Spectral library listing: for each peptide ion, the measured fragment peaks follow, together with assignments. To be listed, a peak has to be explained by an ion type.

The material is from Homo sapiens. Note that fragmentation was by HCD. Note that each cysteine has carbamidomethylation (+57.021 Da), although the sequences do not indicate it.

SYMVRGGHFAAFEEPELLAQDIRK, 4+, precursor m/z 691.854
110.072; 0.22 imm. H
120.081; 0.72 imm. F
136.075; 0.24 imm. Y
223.108; 0.43 a2
227.103; 0.34 internal-EP
416.298; 0.46 y3
444.710; 0.30 b8^2
518.245; 0.26 b9^2
531.327; 0.21 y4
553.763; 0.39 b10^2
589.282; 0.37 b11^2
591.847; 0.25 y10^2
592.344; 0.30 y10^2+i
659.383; 0.44 y5
727.337; 0.45 b13^2
730.423; 1.00 y6
791.859; 0.87 b14^2
829.938; 0.21 y14^2
843.509; 0.46 y7
888.413; 0.36 b8
904.908; 0.52 b16^2
905.406; 0.68 b16^2+i
956.590; 0.23 y8
1182.689; 0.28 y10
Certainty: 99%

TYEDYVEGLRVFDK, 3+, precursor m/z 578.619
102.055; 0.22 imm. E
120.081; 0.52 imm. F
129.102; 0.31 y1-H2O
130.086; 0.17 y1-NH3
136.076; 0.42 imm. Y
147.113; 0.32 y1
201.123; 0.09 internal-VE-CO
229.118; 0.08 internal-VE
237.123; 1.00 a2
245.077; 0.17 internal-ED
262.139; 0.07 y2
265.118; 0.16 b2
408.140; 0.13 internal-YED
531.800; 0.07 y9^2
613.332; 0.15 y10^2
670.847; 0.15 y11^2
726.362; 0.12 y12-H2O^2
735.367; 0.22 y12^2
834.481; 0.12 y7
963.525; 0.15 y8
Certainty: 99%

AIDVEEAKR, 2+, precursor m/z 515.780
157.134; 0.66 a2
175.119; 0.12 y1
185.129; 0.20 b2
187.108; 0.09 internal-DV-CO
215.103; 0.03 internal-DV
229.119; 0.04 internal-ID
300.156; 0.25 b3
303.215; 0.02 y2
366.207; 0.07 y6^2
371.231; 0.04 a4
374.252; 0.09 y3
399.225; 0.02 b4
423.720; 0.18 y7^2
480.262; 0.09 y8^2
503.295; 0.16 y4
614.327; 0.03 y5-H2O
632.337; 0.42 y5
731.406; 0.27 y6
828.422; 0.04 y7-H2O
829.409; 0.06 y7-NH3
846.432; 1.00 y7
Certainty: 99%